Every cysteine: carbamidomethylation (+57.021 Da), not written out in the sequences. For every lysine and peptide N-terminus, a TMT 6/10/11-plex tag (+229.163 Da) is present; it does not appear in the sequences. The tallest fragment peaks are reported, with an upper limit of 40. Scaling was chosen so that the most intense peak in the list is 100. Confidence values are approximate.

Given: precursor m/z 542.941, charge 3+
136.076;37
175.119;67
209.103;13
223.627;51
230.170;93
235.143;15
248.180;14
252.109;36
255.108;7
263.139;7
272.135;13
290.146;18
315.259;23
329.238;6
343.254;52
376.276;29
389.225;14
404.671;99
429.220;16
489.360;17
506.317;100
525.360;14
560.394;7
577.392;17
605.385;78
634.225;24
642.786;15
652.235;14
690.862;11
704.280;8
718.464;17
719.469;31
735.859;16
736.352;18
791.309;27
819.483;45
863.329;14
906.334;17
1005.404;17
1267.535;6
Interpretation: IYVVDSCDRDR (very high, 99%)
Molecular formula: C65[13C]4H112N19[15N]O23S
Bonds covered: 7 of 10
From protein: ADP-ribosylation factor-like protein 1 (ARL1, P40616)
Residues: 89-99
Protein's organism: Homo sapiens
Cleavage: one end was not made by the enzyme
Stretches of unproven order: V4-D5, S6-D8
Annotated peaks: imm Y at 136.08, y1 at 175.12, y3^2+ at 223.63, intact tag at 230.17, int YV-CO at 235.14, int YV at 263.14, y2-H2O at 272.14, y2 at 290.15, a1 at 315.26, b1 at 343.25, y6^2+ at 404.67, y3-NH3 at 429.22, b2 at 506.32, a3 at 577.39, b3 at 605.39, y10^2+ at 642.79, y5-NH3 at 704.28, y6-NH3 at 791.31, b5 at 819.48, y7-NH3 at 906.33, y8-NH3 at 1005.40, y10-NH3 at 1267.54

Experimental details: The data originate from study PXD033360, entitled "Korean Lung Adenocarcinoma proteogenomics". The sample originates from Homo sapiens. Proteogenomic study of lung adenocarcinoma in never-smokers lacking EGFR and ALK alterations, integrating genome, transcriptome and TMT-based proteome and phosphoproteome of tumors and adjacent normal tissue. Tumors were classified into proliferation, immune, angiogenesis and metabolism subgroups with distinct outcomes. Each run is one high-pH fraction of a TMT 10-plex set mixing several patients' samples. Conditions of this sample: material: lung tissue; clinical group: never-smoker lung adenocarcinoma without EGFR or ALK alteration; extract: tryptic peptides, high-pH reversed-phase fraction, global proteome; fraction: 12. Proteins were subjected to digestion with trypsin. Fragmentation: HCD; instrument: Q Exactive.